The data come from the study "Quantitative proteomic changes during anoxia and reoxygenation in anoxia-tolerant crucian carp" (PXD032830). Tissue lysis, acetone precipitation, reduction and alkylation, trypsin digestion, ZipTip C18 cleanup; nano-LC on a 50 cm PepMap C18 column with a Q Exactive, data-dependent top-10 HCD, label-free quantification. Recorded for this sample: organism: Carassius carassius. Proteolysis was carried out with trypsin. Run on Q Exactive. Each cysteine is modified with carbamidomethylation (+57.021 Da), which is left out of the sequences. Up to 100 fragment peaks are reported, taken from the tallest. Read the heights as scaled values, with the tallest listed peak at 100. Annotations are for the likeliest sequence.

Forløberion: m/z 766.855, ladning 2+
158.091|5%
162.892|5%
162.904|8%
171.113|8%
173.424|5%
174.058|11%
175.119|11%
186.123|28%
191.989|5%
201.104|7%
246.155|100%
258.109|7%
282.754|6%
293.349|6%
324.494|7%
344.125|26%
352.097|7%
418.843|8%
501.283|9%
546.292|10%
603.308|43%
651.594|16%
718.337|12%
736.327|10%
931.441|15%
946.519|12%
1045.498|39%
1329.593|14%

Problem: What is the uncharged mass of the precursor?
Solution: (m/z − 1.00728) × 2 = 1531.695 Da.

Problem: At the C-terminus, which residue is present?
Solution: R, arginine.

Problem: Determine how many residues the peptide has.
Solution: The peptide is 13 residues long.

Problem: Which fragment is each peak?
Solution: y1 (175.119), y2 (246.155), y5 (603.308), y6 (718.337), y8 (931.441), y9 (1045.498), b1 (174.058), y1-NH3 (158.091), internal GK (186.123)

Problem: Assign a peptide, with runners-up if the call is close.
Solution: [Acetyl]-MEGKNNVDELDAR
Est. probability: 0.99

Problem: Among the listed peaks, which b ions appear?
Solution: b1.

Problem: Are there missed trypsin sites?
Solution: Cleavage was missed after K4, for a total of 1.